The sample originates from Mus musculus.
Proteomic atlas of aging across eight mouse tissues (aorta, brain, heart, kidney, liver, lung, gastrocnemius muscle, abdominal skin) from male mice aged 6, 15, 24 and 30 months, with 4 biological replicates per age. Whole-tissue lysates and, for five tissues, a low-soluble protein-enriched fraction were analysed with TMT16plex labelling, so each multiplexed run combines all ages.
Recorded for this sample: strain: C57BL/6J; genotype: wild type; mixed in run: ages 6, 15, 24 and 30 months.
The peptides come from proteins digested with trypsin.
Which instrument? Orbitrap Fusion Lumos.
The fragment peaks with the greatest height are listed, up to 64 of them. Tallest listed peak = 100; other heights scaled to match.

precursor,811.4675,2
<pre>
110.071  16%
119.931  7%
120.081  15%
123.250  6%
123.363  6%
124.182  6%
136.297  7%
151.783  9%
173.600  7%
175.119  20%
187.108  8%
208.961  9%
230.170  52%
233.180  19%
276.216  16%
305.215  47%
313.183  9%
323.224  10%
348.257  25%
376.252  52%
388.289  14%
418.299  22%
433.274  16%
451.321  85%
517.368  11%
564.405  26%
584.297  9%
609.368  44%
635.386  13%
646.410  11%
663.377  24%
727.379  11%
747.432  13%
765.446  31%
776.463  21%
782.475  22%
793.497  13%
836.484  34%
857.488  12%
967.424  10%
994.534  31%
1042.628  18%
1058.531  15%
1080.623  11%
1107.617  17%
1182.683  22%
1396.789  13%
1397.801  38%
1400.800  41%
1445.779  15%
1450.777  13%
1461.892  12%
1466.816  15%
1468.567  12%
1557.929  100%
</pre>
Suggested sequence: (+304.21)-AGM(+15.99)FLW(+31.99)IK(+304.21) - probable
Precursor error: +0.6 ppm; Explained intensity: 41%; Bonds covered: 7 of 7; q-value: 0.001; Taxon: Mus musculus; Stretches of unproven order: none
Labelled peaks:
m/z 451.321: y1
m/z 376.252: b1
m/z 305.215: tag ion
m/z 994.534: b6-CH4SO
m/z 765.446: y3-NH3
m/z 564.405: y2
m/z 348.257: a1
m/z 663.377: b4-CH4SO
m/z 782.475: y3
m/z 1182.683: y7-CH4SO
m/z 776.463: b5-CH4SO
m/z 1042.628: y5
m/z 1107.617: b7-CH4SO
m/z 433.274: b2
m/z 120.081: immonium F
m/z 1058.531: b6
m/z 727.379: b4